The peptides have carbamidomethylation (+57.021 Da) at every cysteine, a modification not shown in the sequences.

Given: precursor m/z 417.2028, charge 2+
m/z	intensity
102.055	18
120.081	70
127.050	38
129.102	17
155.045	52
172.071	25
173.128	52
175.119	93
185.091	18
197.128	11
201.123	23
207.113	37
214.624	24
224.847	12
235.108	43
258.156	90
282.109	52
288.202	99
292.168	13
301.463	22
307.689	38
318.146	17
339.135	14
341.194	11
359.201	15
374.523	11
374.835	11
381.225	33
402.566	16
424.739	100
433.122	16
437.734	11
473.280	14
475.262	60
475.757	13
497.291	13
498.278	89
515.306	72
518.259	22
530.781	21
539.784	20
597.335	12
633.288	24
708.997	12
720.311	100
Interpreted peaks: 173.13 [a2], 175.12 [y1], 201.12 [b2], 288.20 [y2], 433.12 [int. SDDD], 518.26 [y4], 633.29 [y5], 720.31 [y6]
Possible sequences:
  ISDDDLR (95%)
Formula: C33H56N10O15
Calculated mass: 832.3927 Da
Precursor mass error: -1.9 ppm
Intensity explained: 27%
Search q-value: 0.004
Precursor neutral mass: 832.391 Da
Residues whose order the peaks leave open: none

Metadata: The material is from Sus scrofa domesticus. The digest was prepared with trypsin. Instrument and fragmentation method: Q Exactive HF, HCD.